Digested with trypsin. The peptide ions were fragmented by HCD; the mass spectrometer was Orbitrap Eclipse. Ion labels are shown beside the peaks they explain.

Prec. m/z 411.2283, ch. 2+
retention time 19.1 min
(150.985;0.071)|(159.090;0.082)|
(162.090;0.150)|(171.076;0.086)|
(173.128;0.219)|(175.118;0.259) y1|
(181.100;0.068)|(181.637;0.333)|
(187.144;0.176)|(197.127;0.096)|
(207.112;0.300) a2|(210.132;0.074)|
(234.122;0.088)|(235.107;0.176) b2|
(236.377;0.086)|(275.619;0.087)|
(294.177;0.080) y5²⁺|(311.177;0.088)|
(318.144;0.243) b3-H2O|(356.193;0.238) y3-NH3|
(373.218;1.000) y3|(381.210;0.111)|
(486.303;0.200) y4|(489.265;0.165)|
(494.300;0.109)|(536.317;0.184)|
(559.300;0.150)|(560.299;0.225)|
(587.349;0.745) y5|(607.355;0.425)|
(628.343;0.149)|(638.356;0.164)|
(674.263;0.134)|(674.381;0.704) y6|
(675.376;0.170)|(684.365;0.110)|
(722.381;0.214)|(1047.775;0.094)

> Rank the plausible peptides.
FSTIPTR, probability 99%